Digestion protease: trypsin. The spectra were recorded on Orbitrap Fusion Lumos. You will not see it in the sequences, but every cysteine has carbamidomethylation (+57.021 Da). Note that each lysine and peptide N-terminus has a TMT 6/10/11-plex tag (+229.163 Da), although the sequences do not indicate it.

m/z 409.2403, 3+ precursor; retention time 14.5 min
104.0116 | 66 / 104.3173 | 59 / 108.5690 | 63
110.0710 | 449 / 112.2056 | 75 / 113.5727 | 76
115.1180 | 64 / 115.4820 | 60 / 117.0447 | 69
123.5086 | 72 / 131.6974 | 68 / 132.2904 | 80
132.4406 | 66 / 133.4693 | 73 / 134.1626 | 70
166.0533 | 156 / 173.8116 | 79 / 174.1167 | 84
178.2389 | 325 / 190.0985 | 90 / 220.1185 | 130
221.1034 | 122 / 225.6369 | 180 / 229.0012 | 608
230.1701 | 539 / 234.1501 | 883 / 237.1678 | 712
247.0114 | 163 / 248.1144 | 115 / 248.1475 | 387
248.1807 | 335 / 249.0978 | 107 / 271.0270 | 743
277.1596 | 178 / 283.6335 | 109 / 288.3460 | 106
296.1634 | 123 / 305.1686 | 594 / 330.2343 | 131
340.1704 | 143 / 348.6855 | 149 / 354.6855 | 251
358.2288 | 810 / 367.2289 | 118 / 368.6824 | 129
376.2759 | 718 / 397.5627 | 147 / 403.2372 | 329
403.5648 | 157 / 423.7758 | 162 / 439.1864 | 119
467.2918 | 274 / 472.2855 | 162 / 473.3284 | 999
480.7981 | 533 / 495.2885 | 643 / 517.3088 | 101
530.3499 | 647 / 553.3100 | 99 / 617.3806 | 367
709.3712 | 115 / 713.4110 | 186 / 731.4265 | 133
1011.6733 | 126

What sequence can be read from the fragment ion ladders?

The precursor at m/z 409.2403, charge 3+, has a neutral mass of 1224.699 Da.

Stepping through the y ions from the C-terminus, beginning from water plus a proton (19.018):
y1 376.2759: +357.2581 = K(+229.16)
y2 473.3284: +97.0525 = P
y3 530.3499: +57.0215 = G
y4 617.3806: +87.0307 = S
y5 731.4265: +114.0459 = N
How far from the last y ion to MH+? 494.28 = tentatively H + Q, after taking off the terminal +229.16, order unknown

b series, N-terminal end first, starting from the mass of a proton (1.007):
b1 358.2288: +357.2215 = Q with the terminal +229.16
b2 495.2885: +137.0597 = H

The assignment is QHNSGPK, and calculation gives its mass as 1224.698 Da.

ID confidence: 99%
Peak labels: 376.2759 is y1 | 473.3284 is y2 | 237.1678 is y2^2+ | 530.3499 is y3 | 617.3806 is y4 | 731.4265 is y5 | 358.2288 is b1 | 495.2885 is b2 | 248.1475 is b2^2+ | 305.1686 is b3^2+ | 348.6855 is b4^2+ | 713.4110 is y5-H2O | 296.1634 is b3-H2O^2+ | 340.1704 is b4-NH3^2+ | 368.6824 is b5-NH3^2+ | 330.2343 is a1 | 467.2918 is a2 | 403.2372 is precursor-H2O^3+ | 403.5648 is precursor-NH3^3+ | 110.0710 is H immonium | 230.1701 is whole tag